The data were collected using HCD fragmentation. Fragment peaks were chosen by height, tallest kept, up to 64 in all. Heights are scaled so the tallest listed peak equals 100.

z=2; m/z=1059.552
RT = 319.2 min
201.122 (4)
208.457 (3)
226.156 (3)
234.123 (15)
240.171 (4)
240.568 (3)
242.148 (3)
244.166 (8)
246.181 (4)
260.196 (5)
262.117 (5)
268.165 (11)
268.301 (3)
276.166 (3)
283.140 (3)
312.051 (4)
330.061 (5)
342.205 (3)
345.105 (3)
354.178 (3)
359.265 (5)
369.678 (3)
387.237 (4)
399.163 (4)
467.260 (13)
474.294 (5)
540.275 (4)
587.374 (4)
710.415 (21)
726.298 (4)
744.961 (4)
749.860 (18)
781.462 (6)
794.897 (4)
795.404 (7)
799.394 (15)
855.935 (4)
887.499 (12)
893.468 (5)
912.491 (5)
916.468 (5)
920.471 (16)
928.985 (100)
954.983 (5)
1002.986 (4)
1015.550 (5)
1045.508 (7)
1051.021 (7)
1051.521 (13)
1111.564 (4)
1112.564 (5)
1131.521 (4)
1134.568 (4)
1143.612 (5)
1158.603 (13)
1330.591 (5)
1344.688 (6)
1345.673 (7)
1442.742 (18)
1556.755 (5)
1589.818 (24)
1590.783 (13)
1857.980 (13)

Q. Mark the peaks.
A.
ion	m/z
y2	260.196
y3	359.265
y4	474.294
y5	587.374
y7	887.499
y8	1015.550
y9	1143.612
y12	1442.742
y13	1589.818
y13²⁺	795.404
y16²⁺	928.985
b2	262.117
y16-NH3²⁺	920.471
b4-NH3	399.163
a2	234.123
prec-NH3²⁺	1051.021
internal PGI	268.165
prec-NH3²⁺ isotope	1051.521

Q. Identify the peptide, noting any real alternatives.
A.
#1 NFPGIFGNQQQHYLDVIK - confident, 99%

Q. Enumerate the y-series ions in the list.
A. y2, y3, y4, y5, y7, y8, y9, y12, y13 and y16.